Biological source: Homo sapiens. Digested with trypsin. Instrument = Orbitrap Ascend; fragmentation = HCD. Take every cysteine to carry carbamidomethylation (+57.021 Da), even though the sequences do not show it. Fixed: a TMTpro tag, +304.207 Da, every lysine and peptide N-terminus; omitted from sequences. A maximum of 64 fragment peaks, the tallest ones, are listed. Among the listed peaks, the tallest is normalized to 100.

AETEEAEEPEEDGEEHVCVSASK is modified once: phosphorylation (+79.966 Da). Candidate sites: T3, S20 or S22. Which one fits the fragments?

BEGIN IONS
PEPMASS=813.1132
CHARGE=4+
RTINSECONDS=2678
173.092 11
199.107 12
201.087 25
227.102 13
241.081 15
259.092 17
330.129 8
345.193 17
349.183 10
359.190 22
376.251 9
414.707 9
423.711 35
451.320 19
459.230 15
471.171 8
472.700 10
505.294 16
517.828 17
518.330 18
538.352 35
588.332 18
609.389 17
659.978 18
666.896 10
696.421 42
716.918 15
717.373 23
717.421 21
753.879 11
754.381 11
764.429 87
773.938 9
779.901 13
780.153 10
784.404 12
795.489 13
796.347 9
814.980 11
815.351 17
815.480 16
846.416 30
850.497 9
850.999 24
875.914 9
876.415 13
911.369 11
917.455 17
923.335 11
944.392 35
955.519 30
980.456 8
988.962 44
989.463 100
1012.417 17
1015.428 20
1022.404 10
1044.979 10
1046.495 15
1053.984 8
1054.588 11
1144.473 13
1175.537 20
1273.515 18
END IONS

Supporting ion data: y4 at 696.421, b5 at 944.392 and y15^2 at 988.962. Fit: T3, not S20. Localization to T3 is in line with y2 at 538.352, y4 at 696.421 and y15^2 at 988.962; localization to S22 is not. With the modification at T3, the peptide reads AET[Phospho]EEAEEPEEDGEEHVCVSASK.

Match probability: 99%
Ions assigned: 451.32 y1, 538.35 y2, 609.39 y3, 696.42 y4, 795.49 y5, 955.52 y6, 1054.59 y7, 753.88 y11^2, 875.91 y13^2, 988.96 y15^2, 376.25 b1, 505.29 b2, 815.35 b4, 944.39 b5, 1015.43 b6, 1144.47 b7, 1273.52 b8, 980.46 y15-NH3^2, 1044.98 y16-NH3^2, 588.33 b3-H3PO4, 717.37 b4-H3PO4, 846.42 b5-H3PO4, 917.46 b6-H3PO4, 1046.50 b7-H3PO4, 1175.54 b8-H3PO4, 173.09 internal EA-CO, 199.11 internal EP-CO, 201.09 internal EA, 227.10 internal EP, 241.08 internal EE-H2O, 259.09 internal EE, 330.13 internal EEA, 471.17 internal PEED, 754.38 y11^2 13C, 876.42 y13^2 13C, 989.46 y15^2 13C